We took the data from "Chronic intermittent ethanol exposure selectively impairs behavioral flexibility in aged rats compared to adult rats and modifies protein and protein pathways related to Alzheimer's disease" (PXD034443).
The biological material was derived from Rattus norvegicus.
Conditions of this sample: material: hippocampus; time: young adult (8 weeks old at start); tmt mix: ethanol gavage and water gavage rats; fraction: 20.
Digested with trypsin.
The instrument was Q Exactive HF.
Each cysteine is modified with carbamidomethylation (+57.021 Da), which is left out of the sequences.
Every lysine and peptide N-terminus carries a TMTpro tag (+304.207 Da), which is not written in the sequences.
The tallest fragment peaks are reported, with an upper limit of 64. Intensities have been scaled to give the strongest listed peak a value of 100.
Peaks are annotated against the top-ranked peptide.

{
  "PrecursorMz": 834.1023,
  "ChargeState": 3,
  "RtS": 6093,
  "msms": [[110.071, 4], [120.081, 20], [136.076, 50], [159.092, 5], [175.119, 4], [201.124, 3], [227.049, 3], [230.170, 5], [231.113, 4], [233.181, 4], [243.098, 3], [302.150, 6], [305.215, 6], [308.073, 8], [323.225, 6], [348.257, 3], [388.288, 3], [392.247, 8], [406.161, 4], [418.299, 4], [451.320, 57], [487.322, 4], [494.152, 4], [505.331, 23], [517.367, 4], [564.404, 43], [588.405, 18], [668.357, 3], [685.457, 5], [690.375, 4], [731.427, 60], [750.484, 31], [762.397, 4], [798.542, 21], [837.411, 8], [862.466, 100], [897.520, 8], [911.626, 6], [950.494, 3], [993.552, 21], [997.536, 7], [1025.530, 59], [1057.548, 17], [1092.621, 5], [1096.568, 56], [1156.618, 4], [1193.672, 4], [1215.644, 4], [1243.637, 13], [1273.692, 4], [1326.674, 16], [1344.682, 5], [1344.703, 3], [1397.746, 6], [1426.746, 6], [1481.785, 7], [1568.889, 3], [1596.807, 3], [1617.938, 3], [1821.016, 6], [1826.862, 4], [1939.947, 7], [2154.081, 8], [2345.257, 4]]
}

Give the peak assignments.
451.320 y(1)+ +K; 564.404 y(2)+ +L; 750.484 y(3)+ +W; 897.520 y(4)+ +M(ox); 1057.548 y(5)+ +C; 1156.618 y(6)+ +V; 392.247 b(1)+ +S; 505.331 b(2)+ +L; 731.427 b(4)+ +PE; 862.466 b(5)+ +M; 1025.530 b(6)+ +Y; 1096.568 b(7)+ +A; 1243.637 b(8)+ +F; 1344.682 b(9)+ +T; 993.552 y(5)-CH4SO+; 1092.621 y(6)-CH4SO+; 1193.672 y(7)-CH4SO+; 487.322 b(2)-H2O+; 1326.674 b(9)-H2O+; 997.536 a(6)+; 1215.644 a(8)+; 201.124 int(TV); 308.073 int(CM(ox)); 494.152 int(CM(ox)W); 120.081 immonium F; 136.076 immonium Y; 159.092 immonium W; 305.215 cleaved tag

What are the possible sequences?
{"SLPEMYAFTVCM(ox)WLK": "99%"}

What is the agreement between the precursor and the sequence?
Calculated m/z: 834.1027; error: -0.4 ppm.

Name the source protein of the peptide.
Neuronal pentraxin-1 (Nptx1, P47971), residues 246 to 260.

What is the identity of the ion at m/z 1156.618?
m/z 1156.618 represents y(6)+, namely the last 6 residues (VCMWLK), charge 1+.

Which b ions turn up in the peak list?
b1, b2, b4, b5, b6, b7, b8 and b9.